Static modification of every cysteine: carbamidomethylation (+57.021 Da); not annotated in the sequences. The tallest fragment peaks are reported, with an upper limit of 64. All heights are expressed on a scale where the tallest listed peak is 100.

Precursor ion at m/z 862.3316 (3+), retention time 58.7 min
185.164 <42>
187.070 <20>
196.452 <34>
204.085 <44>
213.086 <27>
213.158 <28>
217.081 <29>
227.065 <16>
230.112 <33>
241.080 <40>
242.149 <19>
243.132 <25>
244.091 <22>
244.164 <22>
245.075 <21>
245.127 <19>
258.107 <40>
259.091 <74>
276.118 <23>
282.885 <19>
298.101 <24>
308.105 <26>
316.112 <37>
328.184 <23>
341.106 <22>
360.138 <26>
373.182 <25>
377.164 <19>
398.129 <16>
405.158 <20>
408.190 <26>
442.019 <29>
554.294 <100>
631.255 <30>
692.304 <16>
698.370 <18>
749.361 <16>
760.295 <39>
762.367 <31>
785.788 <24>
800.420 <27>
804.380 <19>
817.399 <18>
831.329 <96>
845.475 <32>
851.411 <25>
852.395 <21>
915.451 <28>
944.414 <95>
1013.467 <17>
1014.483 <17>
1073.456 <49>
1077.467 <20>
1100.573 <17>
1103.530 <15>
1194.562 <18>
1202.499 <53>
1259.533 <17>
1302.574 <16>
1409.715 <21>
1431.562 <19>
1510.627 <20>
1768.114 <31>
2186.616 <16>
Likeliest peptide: KEEEDEALEEGGDGEDESMETQE
Est. probability: 90%
Mods: none | Formula: C100H153N25O53S | Theoretical neutral mass: 2583.9766 Da | Mass error: -1.4 ppm | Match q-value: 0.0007 | Precursor neutral mass: 2583.973 Da | Residues whose order the peaks leave open: K1-D5, G11-D13, G14-E20, Q22-E23
Fragment ions:
185.164 <42> <unassigned>
187.070 <20> <unassigned>
196.452 <34> <unassigned>
204.085 <44> <unassigned>
213.086 <27> <unassigned>
213.158 <28> <unassigned>
217.081 <29> <unassigned>
227.065 <16> <unassigned>
230.112 <33> <unassigned>
241.080 <40> <unassigned>
242.149 <19> <unassigned>
243.132 <25> <unassigned>
244.091 <22> <int(EGG)>
244.164 <22> <unassigned>
245.075 <21> <unassigned>
245.127 <19> <unassigned>
258.107 <40> <y2-H2O>
259.091 <74> <y2-NH3>
276.118 <23> <y2>
282.885 <19> <unassigned>
298.101 <24> <int(DEA-H2O)>
308.105 <26> <unassigned>
316.112 <37> <int(DEA)>
328.184 <23> <unassigned>
341.106 <22> <unassigned>
360.138 <26> <y3-NH3>
373.182 <25> <unassigned>
377.164 <19> <y3>
398.129 <16> <unassigned>
405.158 <20> <unassigned>
408.190 <26> <unassigned>
442.019 <29> <unassigned>
554.294 <100> <unassigned>
631.255 <30> <b5>
692.304 <16> <unassigned>
698.370 <18> <unassigned>
749.361 <16> <unassigned>
760.295 <39> <b6>
762.367 <31> <unassigned>
785.788 <24> <unassigned>
800.420 <27> <unassigned>
804.380 <19> <unassigned>
817.399 <18> <unassigned>
831.329 <96> <b7>
845.475 <32> <unassigned>
851.411 <25> <unassigned>
852.395 <21> <unassigned>
915.451 <28> <unassigned>
944.414 <95> <b8>
1013.467 <17> <unassigned>
1014.483 <17> <unassigned>
1073.456 <49> <b9>
1077.467 <20> <unassigned>
1100.573 <17> <unassigned>
1103.530 <15> <unassigned>
1194.562 <18> <unassigned>
1202.499 <53> <b10>
1259.533 <17> <unassigned>
1302.574 <16> <unassigned>
1409.715 <21> <unassigned>
1431.562 <19> <b13>
1510.627 <20> <unassigned>
1768.114 <31> <unassigned>
2186.616 <16> <unassigned>

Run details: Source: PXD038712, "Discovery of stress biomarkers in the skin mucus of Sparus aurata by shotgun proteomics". Sample: Sparus aurata. Recorded for this sample: material: skin mucus; treatment: hypoxia. Protein digestion was performed with trypsin. What were the spectra measured on? Q Exactive.